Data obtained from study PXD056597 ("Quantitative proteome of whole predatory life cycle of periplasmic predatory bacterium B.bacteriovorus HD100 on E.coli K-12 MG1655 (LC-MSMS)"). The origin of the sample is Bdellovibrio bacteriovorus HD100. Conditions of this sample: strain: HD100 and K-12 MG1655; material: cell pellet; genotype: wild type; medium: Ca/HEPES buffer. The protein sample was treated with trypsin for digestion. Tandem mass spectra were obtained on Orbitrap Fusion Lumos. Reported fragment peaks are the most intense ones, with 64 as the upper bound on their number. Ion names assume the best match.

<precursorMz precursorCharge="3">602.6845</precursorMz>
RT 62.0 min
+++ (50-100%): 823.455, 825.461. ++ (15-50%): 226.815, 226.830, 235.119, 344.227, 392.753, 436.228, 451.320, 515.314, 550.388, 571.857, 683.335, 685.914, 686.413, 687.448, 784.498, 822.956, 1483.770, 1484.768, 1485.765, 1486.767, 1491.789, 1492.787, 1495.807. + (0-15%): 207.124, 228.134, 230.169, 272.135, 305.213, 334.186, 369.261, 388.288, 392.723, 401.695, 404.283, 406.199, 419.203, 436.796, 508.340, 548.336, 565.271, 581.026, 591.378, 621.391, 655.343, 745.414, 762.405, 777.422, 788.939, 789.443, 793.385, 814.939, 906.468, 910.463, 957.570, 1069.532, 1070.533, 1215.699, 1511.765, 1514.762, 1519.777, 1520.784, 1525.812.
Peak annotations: 571.857 b4(2+), 436.228 y3, 515.314 b3(2+), 686.413 b6(2+) M+1, 685.914 b6(2+), 777.422 y6, 621.391 b5(2+), 305.213 intact tag, 565.271 y4, 1070.533 y8 M+1, 1069.532 y8, 272.135 y2-NH3, 369.261 b1(2+), 419.203 y3-NH3, 906.468 y7
What it could be:
1. [TMTpro]-K[TMTpro]YEIVEFNR (very likely)
Mods: a TMTpro tag on the N-terminus and a TMTpro tag on K1; Molecular formula: C71[13C]14H134N16[15N]4O22; Calculated monoisotopic mass: 1805.0333 Da; Explained intensity: 17%; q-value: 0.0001; Source protein: Capsular polysaccharide synthesis enzyme Cap5F (capF, Q6MME1); Species: Bdellovibrio bacteriovorus; Precursor neutral mass: 1805.032 Da